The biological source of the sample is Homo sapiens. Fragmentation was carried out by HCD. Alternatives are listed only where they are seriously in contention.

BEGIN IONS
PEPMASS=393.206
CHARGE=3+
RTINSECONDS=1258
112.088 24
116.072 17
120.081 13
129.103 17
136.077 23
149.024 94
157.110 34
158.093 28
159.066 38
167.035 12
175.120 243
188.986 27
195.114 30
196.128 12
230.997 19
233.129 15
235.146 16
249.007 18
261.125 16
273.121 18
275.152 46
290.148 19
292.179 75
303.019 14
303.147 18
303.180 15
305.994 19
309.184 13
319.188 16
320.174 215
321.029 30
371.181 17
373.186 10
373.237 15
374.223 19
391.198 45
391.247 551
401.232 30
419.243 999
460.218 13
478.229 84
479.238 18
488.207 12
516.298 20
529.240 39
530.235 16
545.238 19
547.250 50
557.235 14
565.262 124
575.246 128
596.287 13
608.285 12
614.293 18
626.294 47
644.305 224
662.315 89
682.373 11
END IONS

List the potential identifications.
RYVPPSSTDR
Confidence: 0.99
Runners-up: none found

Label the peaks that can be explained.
{"112.088": "R-NH3 immonium", "136.077": "Y immonium", "157.110": "y1-H2O", "158.093": "y1-NH3", "175.120": "y1", "195.114": "int PP", "273.121": "y2-NH3", "290.148": "y2", "292.179": "a2", "303.147": "b2-NH3", "320.174": "b2", "371.181": "y7-H2O++", "373.186": "y3-H2O", "391.198": "y3", "391.247": "a3", "401.232": "b3-H2O", "419.243": "b3", "460.218": "y4-H2O", "478.229": "y4", "516.298": "b4", "547.250": "y5-H2O", "565.262": "y5", "644.305": "y6-H2O", "662.315": "y6", "682.373": "b6-H2O"}